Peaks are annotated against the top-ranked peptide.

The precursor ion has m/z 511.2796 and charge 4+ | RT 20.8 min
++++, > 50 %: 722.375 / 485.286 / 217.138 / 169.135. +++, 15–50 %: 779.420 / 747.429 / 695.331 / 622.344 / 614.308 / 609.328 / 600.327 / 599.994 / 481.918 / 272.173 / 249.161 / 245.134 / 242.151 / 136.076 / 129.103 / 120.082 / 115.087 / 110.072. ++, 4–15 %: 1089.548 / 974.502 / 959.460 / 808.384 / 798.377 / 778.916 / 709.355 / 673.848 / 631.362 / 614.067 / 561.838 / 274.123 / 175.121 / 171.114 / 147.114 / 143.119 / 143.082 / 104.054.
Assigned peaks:
* 175.121 = y1
* 485.286 = y4
* 622.344 = y5
* 1089.548 = y10
* 609.328 = y11 2+
* 673.848 = y12 2+
* 722.375 = y13 2+
* 481.918 = y13 3+
* 778.916 = y14 2+
* 599.994 = y17 3+
* 245.134 = b2
* 779.420 = b15 2+
* 600.327 = y11-H2O 2+
* 217.138 = a2
* 115.087 = AA-CO internal
* 143.082 = AA internal
* 143.119 = AV-CO internal
* 171.114 = AV internal
* 242.151 = AAV internal
* 274.123 = MAA internal
* 104.054 = imm. M
* 110.072 = imm. H
Proposed sequence: IMAAVLPEKDVD[Dehydrated]GVHPVNR
Match confidence: weak, 45%
Close rivals: IMAAVLPEKD[Dehydrated]VDGVHPVNR - weak, 45%
Neutral mass: 2041.089 Da

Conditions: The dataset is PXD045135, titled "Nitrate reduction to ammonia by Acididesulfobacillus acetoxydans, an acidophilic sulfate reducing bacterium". Material from Acididesulfobacillus acetoxydans was analysed. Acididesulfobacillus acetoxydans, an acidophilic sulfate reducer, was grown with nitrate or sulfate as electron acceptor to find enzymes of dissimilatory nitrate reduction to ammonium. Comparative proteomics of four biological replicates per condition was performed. Recorded for this sample: strain: DSM 29876; material: cells; medium: anoxic basal medium with glycerol and yeast extract; time: mid-exponential phase; treatment: nitrate as electron acceptor (20 mM nitrate). Proteolytic enzyme: trypsin. Instrument used: Orbitrap Exploris 480. Fragmentation used: HCD.